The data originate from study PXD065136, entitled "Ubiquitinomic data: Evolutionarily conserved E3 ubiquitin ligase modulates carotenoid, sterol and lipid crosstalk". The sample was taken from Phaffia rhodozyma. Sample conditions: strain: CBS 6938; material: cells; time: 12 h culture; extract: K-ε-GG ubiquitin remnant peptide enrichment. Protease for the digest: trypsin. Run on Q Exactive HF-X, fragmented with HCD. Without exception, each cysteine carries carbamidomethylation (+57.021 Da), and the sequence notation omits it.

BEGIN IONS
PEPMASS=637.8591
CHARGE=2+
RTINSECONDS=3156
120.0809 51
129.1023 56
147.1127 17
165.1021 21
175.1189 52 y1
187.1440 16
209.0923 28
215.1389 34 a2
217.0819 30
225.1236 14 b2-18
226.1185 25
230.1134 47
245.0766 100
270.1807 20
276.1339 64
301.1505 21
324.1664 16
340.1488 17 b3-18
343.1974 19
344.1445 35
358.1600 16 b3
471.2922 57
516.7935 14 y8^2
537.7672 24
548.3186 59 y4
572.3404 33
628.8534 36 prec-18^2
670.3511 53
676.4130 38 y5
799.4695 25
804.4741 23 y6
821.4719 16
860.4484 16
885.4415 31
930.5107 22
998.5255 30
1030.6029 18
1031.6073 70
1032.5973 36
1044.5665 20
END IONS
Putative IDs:
  ELDLQKPIYR, secure, 99%
PTMs: none; Molecular formula: C58H95N15O17; Calculated mass: 1273.7030 Da; Matched intensity: 23%; Backbone bonds with an ion: 6 of 9; Protein: S-adenosylmethionine synthase (A0A0F7SXZ6); Location: 359-368; Neutral mass: 1273.704 Da